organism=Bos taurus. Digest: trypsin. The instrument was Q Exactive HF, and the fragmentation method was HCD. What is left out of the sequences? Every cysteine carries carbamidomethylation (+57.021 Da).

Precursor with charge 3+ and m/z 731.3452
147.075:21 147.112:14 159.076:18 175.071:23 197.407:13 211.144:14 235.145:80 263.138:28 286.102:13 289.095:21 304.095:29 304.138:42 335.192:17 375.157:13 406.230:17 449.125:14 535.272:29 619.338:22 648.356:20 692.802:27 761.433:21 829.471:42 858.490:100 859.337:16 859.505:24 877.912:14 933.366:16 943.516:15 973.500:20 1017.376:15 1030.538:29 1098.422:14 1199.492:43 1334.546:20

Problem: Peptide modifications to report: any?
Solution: Nope.

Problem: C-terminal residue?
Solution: Lysine (K).

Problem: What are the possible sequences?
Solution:
- SSEAKDGEEAGTGDPLLEATSK (99%)

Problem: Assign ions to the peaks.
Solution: 147.08 (a2); 147.11 (y1); 159.08 (internal-GT); 175.07 (b2); 211.14 (internal-PL); 286.10 (b3-H2O); 335.19 (y3); 406.23 (y4); 535.27 (y5); 648.36 (y6); 761.43 (y7); 858.49 (y8); 933.37 (b9); 1030.54 (y10); 1334.55 (b14)

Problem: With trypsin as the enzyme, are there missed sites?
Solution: Cleavage did not occur after K5; the total is 1.

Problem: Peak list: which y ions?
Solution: y1, y3, y4, y5, y6, y7, y8 and y10.